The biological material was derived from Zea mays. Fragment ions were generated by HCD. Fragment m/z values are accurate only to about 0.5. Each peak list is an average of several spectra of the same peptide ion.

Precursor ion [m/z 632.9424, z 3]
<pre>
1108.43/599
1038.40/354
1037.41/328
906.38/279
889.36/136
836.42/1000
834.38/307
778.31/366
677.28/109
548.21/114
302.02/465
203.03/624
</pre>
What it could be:
- SDADGEDVAMQTEESGKK, 0.90
Modified residues: none; Elemental formula: C74H121N21O35S; Cleavages seen: 7 of 17
Ion assignments: 548.21 y5; 677.28 y6; 778.31 y7; 906.38 y8; 1037.41 y9; 1108.43 y10; 203.03 b2; 889.36 y8-NH3